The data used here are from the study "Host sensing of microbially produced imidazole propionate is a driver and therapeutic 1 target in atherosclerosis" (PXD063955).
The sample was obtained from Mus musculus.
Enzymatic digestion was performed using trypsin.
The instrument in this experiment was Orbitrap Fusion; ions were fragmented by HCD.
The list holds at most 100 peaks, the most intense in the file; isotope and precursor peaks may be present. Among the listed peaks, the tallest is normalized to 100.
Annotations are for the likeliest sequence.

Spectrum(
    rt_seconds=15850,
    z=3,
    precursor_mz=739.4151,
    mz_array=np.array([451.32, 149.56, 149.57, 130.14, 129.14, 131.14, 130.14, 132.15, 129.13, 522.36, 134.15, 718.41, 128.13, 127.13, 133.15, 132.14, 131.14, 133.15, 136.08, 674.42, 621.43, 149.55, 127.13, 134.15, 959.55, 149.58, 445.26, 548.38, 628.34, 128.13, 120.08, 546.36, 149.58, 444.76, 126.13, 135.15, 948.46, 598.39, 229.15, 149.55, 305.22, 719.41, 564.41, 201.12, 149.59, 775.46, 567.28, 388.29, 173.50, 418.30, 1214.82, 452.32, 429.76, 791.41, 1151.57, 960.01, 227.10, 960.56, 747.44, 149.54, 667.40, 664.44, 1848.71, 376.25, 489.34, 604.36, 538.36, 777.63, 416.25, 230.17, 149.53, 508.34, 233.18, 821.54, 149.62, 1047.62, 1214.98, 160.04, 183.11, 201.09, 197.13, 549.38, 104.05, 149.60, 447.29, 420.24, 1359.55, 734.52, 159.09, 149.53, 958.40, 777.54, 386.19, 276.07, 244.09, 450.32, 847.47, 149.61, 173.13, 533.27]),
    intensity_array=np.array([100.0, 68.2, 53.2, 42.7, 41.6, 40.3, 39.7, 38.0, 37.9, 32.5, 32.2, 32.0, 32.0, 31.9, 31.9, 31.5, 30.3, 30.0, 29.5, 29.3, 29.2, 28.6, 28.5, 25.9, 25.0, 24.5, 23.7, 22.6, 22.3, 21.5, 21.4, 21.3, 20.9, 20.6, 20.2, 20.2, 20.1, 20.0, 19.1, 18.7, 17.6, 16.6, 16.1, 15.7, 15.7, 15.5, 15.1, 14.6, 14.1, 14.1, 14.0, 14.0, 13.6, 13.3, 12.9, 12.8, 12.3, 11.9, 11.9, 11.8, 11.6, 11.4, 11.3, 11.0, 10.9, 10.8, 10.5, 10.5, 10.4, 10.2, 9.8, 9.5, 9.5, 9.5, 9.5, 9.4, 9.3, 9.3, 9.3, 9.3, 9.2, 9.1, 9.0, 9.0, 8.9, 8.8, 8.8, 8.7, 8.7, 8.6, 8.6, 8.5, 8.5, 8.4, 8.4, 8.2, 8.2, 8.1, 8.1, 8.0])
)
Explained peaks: 451.32 [y1 +K(tmtpro)] | 522.36 [y2 +A] | 621.43 [y3 +V] | 821.54 [y5 +SL] | 376.25 [b1 +(tmtpro)-A] | 447.29 [b2 +A] | 546.36 [b3 +V] | 674.42 [b4 +Q] | 775.46 [b5 +T] | 1151.57 [b8 +TC(cam)D] | 104.05 [immonium M] | 305.22 [whole tag] | 126.13 [reporter] | 127.13 [reporter] | 127.13 [reporter] | 128.13 [reporter] | 128.13 [reporter] | 129.13 [reporter] | 129.14 [reporter] | 130.14 [reporter] | 130.14 [reporter] | 131.14 [reporter] | 131.14 [reporter] | 132.14 [reporter] | 132.15 [reporter] | 133.15 [reporter] | 133.15 [reporter] | 134.15 [reporter] | 134.15 [reporter] | 135.15 [reporter] | 452.32 [y1 13C]
Putative peptide: (tmtpro)-AAVQTTC(cam)DLMSLVAK(tmtpro)
Match probability: 99%
Elemental formula: C83[13C]14H168N20[15N]4O29S2; Calculated monoisotopic mass: 2215.2202 Da; Error: +1.5 ppm; Bond coverage: 10 of 14; Protein match: Phosphorylase b kinase regulatory subunit alpha, skeletal muscle isoform (Phka1, P18826); Protein positions: 692-706; Taxon: Mus musculus; Observed mass: 2215.223 Da; Residues whose order the peaks leave open: T6-D8, L9-M10, S11-L12